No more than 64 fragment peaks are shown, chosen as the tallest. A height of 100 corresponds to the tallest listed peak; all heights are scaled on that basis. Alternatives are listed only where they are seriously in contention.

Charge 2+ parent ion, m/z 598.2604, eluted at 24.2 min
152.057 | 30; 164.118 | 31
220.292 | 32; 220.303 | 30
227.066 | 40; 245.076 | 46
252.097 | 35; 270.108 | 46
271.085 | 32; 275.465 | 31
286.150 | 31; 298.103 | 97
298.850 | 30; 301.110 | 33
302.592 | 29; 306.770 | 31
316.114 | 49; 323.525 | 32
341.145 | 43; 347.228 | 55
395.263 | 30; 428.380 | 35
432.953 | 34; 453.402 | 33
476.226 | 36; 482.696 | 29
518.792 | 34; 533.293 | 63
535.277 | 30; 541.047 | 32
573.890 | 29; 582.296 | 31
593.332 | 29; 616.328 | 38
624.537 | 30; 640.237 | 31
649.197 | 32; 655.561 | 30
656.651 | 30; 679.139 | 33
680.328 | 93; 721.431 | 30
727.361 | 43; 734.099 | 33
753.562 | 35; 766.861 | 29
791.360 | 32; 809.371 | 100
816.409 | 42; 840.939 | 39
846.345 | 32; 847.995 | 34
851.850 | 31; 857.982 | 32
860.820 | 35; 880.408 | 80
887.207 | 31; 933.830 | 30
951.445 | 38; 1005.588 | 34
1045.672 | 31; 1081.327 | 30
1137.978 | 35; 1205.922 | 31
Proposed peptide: EDAAEM(ox)ADTVK
Estimated probability: 99%
Modifications: oxidation on M6; Chemical formula: C47H78N12O22S; Calculated monoisotopic mass: 1194.5074 Da; Matched intensity: 33%; Bonds covered: 6 of 10; Protein's organism: Chlamydomonas reinhardtii
Peak annotations: y3+ 347.23 | y5+ 533.29 | y6+ 680.33 | y7+ 809.37 | y8+ 880.41 | y9+ 951.45 | y9++ 476.23 | b2+ 245.08 | b3+ 316.11 | y6-CH4SO+ 616.33 | y7-H2O+ 791.36 | y8-CH4SO+ 816.41 | b2-H2O+ 227.07 | b3-H2O+ 298.10

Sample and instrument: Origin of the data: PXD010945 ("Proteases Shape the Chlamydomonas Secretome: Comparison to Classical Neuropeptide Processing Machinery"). organism=Chlamydomonas reinhardtii. Cleaved with trypsin. Spectrometer: Orbitrap Fusion.